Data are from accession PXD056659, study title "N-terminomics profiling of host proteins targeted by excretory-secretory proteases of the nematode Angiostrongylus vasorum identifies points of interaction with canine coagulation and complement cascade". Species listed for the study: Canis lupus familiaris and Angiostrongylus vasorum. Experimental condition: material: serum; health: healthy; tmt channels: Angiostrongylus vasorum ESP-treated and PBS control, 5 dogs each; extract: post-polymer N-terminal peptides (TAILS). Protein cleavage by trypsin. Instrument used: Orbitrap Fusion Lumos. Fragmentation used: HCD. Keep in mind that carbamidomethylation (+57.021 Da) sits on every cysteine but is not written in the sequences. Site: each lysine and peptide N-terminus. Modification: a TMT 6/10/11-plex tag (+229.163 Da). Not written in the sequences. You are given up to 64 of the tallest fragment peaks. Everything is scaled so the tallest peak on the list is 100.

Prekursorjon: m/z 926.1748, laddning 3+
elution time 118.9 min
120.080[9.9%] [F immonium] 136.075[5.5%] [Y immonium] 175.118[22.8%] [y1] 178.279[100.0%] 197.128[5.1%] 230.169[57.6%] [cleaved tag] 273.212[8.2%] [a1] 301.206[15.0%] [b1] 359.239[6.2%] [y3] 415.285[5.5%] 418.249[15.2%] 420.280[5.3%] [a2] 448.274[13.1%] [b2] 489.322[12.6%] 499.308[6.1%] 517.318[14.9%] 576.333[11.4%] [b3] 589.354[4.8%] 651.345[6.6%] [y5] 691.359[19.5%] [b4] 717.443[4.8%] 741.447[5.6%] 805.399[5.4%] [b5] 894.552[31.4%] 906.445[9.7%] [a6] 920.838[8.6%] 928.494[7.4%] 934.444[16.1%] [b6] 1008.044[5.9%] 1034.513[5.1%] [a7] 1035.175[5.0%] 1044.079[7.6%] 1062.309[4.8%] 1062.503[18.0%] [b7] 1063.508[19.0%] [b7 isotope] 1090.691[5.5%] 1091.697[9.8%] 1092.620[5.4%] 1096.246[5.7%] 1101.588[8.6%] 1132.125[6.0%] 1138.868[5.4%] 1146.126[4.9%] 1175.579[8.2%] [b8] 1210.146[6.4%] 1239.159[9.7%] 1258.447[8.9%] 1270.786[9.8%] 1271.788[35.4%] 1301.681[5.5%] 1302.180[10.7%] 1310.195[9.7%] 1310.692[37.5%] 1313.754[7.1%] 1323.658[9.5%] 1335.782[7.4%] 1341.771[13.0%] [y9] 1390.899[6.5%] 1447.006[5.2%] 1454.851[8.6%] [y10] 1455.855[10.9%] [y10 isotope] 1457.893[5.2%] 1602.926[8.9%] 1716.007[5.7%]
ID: AFQDNEQLFLGKYLYEIAR
Certainty: confident, 99%
Modifications: only the fixed ones
Chemical formula: C124[13C]8H200N28[15N]2O35
Calculated mass: 2775.5001 Da
Precursor mass error: +0.9 ppm
Cleavages seen: 13 of 18
From protein: Albumin (ALB, P49822)
Precursor neutral mass: 2775.503 Da
Order not fixed by the main ion series: G11-L14, Y15-E16, I17-A18